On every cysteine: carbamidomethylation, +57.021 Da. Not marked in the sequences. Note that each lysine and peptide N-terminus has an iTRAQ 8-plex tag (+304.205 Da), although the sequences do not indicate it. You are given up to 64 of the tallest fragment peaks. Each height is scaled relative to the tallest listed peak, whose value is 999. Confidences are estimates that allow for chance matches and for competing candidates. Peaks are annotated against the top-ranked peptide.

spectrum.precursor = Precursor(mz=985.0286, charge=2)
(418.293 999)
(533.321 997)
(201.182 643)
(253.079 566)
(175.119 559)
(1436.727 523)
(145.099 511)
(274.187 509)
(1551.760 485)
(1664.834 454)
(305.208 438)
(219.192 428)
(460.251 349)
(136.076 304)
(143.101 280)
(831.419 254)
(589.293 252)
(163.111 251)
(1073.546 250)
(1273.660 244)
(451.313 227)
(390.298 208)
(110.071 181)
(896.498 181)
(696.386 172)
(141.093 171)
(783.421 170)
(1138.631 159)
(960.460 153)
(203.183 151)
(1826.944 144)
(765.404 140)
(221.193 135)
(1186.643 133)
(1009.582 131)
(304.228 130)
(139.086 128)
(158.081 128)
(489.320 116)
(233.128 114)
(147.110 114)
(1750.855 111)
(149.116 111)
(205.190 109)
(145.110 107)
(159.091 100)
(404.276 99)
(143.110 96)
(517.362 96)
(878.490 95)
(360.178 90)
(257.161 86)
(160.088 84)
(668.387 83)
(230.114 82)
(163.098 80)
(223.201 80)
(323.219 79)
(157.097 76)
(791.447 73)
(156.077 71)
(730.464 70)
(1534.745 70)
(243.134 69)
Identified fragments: 175.119 y1 +R; 274.187 y2 +V; 460.251 y4 +GE; 589.293 y5 +E; 831.419 y7 +LE; 960.460 y8 +E; 1073.546 y9 +L; 1186.643 y10 +I; 1273.660 y11 +S; 1436.727 y12 +Y; 1551.760 y13 +D; 418.293 b1 +I; 533.321 b2 +D; 696.386 b3 +Y; 783.421 b4 +S; 896.498 b5 +I; 1009.582 b6 +L; 1138.631 b7 +E; 257.161 y2-17; 1534.745 y13-17; 765.404 b4-18; 878.490 b5-18; 390.298 a1; 668.387 a3; 243.134 int. LE; 136.076 immonium Y
Call: IDYSILELEEGEVR, probability 99%
Elemental formula: C80[13C]7H141N20[15N]O30; Monoisotopic mass: 1968.0358 Da; Backbone bonds with an ion: 11 of 13; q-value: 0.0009; Measured neutral mass: 1968.043 Da; Residues the ladder does not order: L8-E9, G11-E12

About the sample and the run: In terms of species, the sample is from Penaeus vannamei. Hepatopancreas protein extraction, iTRAQ labelling of pooled subgroups (3 per group), LC-MS/MS on a Q Exactive HF. Proteins were proteolysed with trypsin. Note that the instrument was Q Exactive HF.